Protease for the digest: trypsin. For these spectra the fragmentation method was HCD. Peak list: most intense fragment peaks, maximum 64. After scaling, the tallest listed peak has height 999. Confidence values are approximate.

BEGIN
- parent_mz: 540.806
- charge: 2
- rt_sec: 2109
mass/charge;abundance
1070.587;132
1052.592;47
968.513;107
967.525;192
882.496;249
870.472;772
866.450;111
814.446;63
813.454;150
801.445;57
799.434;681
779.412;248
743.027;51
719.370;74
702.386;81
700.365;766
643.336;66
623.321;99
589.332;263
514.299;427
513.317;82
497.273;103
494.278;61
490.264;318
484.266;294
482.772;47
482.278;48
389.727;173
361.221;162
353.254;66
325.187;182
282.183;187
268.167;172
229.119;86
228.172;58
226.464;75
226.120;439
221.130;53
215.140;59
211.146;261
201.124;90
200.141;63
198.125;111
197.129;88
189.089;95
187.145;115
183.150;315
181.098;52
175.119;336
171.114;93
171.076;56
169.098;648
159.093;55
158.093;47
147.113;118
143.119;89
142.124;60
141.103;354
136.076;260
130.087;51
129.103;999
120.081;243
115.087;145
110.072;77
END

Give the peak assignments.
870.472 [y8], 700.365 [y6], 799.434 [y7], 514.299 [y4], 175.119 [y1], 183.150 [a2], 484.266 [y9²⁺], 211.146 [b2], 967.525 [y9], 282.183 [b3], 325.187 [int(PAVG)], 268.167 [int(PAV)], 497.273 [y4-NH3], 158.093 [y1-NH3]

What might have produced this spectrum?
LPAVGEPLER
Est. probability: 0.99

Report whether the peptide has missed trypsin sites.
No missed sites.

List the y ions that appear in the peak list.
y1, y4, y6, y7, y8 and y9.

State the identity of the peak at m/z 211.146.
At m/z 211.146: b2, corresponding to the first 2 residues (LP), charge 1+.